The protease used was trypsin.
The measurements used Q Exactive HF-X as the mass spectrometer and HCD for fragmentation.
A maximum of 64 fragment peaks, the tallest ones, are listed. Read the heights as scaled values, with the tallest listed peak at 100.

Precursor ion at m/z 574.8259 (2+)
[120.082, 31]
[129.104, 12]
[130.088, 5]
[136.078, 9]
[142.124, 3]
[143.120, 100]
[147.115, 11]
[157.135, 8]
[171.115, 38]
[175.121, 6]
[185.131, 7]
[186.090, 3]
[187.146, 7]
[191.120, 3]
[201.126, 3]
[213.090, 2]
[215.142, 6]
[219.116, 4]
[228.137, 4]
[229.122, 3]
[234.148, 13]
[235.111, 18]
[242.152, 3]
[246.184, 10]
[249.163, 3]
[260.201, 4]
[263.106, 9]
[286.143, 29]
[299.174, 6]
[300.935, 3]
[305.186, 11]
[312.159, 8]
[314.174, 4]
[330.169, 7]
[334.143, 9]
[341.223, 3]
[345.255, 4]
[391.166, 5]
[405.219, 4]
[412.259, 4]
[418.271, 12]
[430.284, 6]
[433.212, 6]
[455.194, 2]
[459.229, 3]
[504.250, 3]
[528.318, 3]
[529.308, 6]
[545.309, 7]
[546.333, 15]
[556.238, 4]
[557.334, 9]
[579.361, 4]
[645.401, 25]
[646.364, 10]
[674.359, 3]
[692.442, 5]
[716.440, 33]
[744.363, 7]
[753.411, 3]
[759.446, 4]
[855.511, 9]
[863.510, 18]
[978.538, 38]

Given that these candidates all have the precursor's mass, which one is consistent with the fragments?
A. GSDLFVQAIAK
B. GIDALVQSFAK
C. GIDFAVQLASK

Answer: C, GIDFAVQLASK.

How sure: 99%
Fragment matches: [(120.082, "imm(F)"), (129.104, "y1-H2O"), (130.088, "y1-NH3"), (143.120, "a2"), (147.115, "y1"), (157.135, "internal LA-CO"), (171.115, "b2"), (185.131, "internal LA"), (191.120, "internal FA-CO"), (201.126, "internal ID-CO"), (219.116, "internal FA"), (228.137, "internal VQ"), (229.122, "internal ID"), (234.148, "y2"), (235.111, "internal DF-CO"), (242.152, "internal QL"), (263.106, "internal DF"), (286.143, "b3"), (299.174, "internal AVQ"), (305.186, "y3"), (334.143, "internal DFA"), (341.223, "internal VQL"), (405.219, "a4"), (412.259, "internal AVQL"), (418.271, "y4"), (433.212, "b4"), (504.250, "b5"), (528.318, "y5-H2O"), (529.308, "y5-NH3"), (546.333, "y5"), (645.401, "y6"), (716.440, "y7"), (863.510, "y8"), (978.538, "y9")]